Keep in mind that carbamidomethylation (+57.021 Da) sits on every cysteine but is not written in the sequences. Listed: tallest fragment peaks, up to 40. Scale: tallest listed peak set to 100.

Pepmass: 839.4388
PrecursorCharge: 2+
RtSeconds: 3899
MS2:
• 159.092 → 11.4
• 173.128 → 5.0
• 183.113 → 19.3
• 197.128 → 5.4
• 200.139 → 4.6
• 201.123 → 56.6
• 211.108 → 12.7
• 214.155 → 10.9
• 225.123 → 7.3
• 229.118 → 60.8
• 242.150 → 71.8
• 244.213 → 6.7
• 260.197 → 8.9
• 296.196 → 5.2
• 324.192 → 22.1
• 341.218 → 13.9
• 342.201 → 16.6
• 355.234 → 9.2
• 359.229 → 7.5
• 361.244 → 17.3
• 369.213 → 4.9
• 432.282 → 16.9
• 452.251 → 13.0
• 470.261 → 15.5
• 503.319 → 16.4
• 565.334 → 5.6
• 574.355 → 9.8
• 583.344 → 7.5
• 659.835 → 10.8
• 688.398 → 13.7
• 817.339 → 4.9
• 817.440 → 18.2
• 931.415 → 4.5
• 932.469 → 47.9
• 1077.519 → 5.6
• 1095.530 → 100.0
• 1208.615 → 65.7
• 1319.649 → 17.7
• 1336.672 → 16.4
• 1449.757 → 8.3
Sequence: EVLQLYDENAAATLK, 99%
Modified residues: none
Elemental formula: C74H120N18O26
Calculated monoisotopic mass: 1676.8621 Da
Precursor mass error: +0.6 ppm
Share of listed intensity explained: 89%
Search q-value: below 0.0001
Species: Entamoeba histolytica
Measured neutral mass: 1676.863 Da
Residues the ladder does not order: E1-V2, L14-K15
Peak labels: a2+ = 201.123 | b2-H2O+ = 211.108 | int LQ-CO = 214.155 | b2+ = 229.118 | int LQ = 242.150 | y2+ = 260.197 | b3-H2O+ = 324.192 | int VLQ = 341.218 | b3+ = 342.201 | int LQL = 355.234 | y3+ = 361.244 | y4+ = 432.282 | b4-H2O+ = 452.251 | b4+ = 470.261 | y5+ = 503.319 | b5-H2O+ = 565.334 | y6+ = 574.355 | b5+ = 583.344 | y12-H2O++ = 659.835 | y7+ = 688.398 | y8+ = 817.440 | y9+ = 932.469 | y10-H2O+ = 1077.519 | y10+ = 1095.530 | y11+ = 1208.615 | y12-NH3+ = 1319.649 | y12+ = 1336.672 | y13+ = 1449.757

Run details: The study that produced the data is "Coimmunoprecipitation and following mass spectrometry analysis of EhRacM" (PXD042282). The material is from Entamoeba histolytica HM-1:IMSS. Experimental condition: strain: HM-1:IMSS; material: trophozoites; genotype: HA-EhRacM overexpression; treatment: DSP crosslinking; medium: BIS medium; extract: anti-HA co-immunoprecipitation eluate. Digestion protease: trypsin. Acquisition was done on Orbitrap Fusion Lumos.